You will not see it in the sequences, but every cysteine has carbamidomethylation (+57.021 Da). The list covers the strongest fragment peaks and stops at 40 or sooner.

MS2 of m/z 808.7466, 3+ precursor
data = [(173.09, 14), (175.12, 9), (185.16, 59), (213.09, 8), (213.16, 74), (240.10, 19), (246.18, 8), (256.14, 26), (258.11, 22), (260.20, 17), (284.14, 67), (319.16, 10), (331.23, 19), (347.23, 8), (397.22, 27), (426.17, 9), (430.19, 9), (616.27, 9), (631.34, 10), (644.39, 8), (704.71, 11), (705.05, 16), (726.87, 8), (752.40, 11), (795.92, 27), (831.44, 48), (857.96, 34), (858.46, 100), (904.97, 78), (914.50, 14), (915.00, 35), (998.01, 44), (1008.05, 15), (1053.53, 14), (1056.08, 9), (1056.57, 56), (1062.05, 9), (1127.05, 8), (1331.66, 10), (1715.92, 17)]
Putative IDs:
- ATEQWFASIEGFRQEALEAIK - 99%
Modified residues: none
Share of listed intensity explained: 32%
Explained peaks:
mz,ion
904.97,y16(2+)
831.44,y15(2+)
998.01,y17(2+)
795.92,y14(2+)
331.23,y3
260.20,y2
173.09,b2
1053.53,y18-NH3(2+)
752.40,y13(2+)
631.34,y11(2+)
1062.05,y18(2+)
430.19,b4
616.27,b5
644.39,y6

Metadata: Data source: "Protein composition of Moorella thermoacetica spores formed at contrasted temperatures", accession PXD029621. Source organism: Moorella thermoacetica ATCC 39073. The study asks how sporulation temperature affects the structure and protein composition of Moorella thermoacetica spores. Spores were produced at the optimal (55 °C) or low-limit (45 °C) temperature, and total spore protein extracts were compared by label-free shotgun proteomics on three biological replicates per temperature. Conditions of this sample: strain: ATCC 39073; material: spores; treatment: sporulation at 55 °C; medium: meat liver agar; extract: total spore protein extract. Peptides were produced with trypsin as the protease. The measurements used Exactive Plus as the mass spectrometer and HCD for fragmentation.